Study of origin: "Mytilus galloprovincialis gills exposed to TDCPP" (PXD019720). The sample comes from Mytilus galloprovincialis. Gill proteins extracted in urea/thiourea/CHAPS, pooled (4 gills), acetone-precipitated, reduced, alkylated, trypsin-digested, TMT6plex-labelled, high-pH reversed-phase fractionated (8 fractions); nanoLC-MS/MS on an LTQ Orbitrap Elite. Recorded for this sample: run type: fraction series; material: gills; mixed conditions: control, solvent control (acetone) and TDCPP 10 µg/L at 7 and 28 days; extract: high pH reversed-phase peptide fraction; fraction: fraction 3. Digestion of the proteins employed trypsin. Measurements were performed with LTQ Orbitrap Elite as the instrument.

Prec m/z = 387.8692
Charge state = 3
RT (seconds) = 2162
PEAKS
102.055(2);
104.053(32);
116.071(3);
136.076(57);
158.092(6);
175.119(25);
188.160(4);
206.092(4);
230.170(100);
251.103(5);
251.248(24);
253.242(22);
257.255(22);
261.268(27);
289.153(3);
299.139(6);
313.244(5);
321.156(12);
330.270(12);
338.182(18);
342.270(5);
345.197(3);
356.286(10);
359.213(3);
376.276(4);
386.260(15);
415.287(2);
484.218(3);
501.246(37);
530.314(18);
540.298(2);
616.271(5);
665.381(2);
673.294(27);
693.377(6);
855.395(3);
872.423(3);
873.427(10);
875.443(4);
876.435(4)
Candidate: MK(tmt)GDYYR
Certainty: 0.99
Mass error: +0.6 ppm
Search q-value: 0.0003
Measured neutral mass: 1160.586 Da
Residues the ladder does not order: M1-K2
Labelled peaks: M immonium (104.053), Y immonium (136.076), y1-NH3 (158.092), y1 (175.119), intact tag (230.170), y2-NH3 (321.156), y2 (338.182), y3-NH3 (484.218), y3 (501.246), int(K(tmt)GD) (530.314), y4 (616.271), y5 (673.294), int(K(tmt)GDY) (693.377)